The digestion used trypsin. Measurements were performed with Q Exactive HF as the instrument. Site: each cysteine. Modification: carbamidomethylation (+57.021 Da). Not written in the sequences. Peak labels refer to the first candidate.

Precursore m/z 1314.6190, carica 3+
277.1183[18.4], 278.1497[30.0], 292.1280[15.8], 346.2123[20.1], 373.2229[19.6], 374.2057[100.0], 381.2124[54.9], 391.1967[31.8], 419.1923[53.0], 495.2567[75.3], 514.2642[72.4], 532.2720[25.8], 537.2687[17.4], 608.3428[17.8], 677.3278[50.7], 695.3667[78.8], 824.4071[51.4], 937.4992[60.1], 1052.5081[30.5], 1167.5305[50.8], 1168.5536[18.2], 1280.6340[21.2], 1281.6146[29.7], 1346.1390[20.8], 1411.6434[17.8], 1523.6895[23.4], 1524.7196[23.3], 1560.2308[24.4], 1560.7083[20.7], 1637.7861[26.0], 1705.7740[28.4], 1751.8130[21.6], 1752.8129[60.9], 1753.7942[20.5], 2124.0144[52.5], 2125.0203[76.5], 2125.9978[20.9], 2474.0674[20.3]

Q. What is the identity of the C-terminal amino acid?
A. Lysine, symbol K.

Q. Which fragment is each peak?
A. [(292.1280, "internal YQ"), (373.2229, "internal PFK"), (374.2057, "internal PYI"), (381.2124, "y3"), (391.1967, "a4"), (419.1923, "b4"), (495.2567, "y4"), (514.2642, "b5-18"), (532.2720, "b5"), (537.2687, "internal PYIY"), (608.3428, "y5"), (677.3278, "b6-18"), (695.3667, "y6"), (824.4071, "y7"), (937.4992, "y8"), (1052.5081, "y9"), (1167.5305, "y10"), (1280.6340, "y11"), (1346.1390, "y23(2+)"), (1523.6895, "b14-17"), (1524.7196, "y13"), (1560.2308, "y27(2+)"), (1637.7861, "y14"), (1705.7740, "y29(2+)"), (1752.8129, "y15"), (1753.7942, "y30-17(2+)"), (2125.0203, "y18")]

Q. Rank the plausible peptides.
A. GTPYIYQGEEIGMTNYPFKDLN[+0.9840]ELDDIESLNYAK (very likely)